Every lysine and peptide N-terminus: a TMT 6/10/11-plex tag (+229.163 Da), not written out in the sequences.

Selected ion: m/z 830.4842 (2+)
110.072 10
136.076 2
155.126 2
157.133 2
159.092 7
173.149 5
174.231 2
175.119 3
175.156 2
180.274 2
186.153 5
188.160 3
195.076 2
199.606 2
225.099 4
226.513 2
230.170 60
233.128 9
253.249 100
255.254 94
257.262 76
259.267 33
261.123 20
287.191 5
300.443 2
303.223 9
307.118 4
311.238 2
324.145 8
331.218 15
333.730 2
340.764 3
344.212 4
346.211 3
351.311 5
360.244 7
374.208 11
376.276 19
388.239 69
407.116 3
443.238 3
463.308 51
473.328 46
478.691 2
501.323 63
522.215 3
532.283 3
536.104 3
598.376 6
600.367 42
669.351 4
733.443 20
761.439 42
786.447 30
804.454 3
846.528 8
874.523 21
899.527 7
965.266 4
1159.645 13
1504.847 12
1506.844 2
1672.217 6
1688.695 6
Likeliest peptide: TGLPYIWHSK
Conf.: more likely than not
Competing matches: TGLPYLWHSK (less likely)
Leucine and isoleucine cannot be told apart here.
Peak identities (best match): 110.07 (H immonium) | 136.08 (Y immonium) | 159.09 (W immonium) | 225.10 (internal HS) | 230.17 (cleaved tag) | 233.13 (internal PY-CO) | 261.12 (internal PY) | 303.22 (a1) | 324.15 (internal WH) | 331.22 (b1) | 360.24 (a2) | 374.21 (internal LPY) | 376.28 (y1) | 388.24 (b2) | 463.31 (y2) | 473.33 (a3) | 501.32 (b3) | 598.38 (b4) | 600.37 (y3) | 733.44 (a5) | 761.44 (b5) | 786.45 (y4) | 846.53 (a6) | 874.52 (b6) | 899.53 (y5) | 1159.65 (y7)

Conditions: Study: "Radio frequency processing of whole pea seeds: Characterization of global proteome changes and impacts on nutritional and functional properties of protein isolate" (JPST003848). The specimen is from Lathyrus oleraceus subsp. oleraceus. Experimental condition: material: seed protein isolate. The enzyme used for digestion was trypsin. The mass spectrometer used for acquisition was Q Exactive.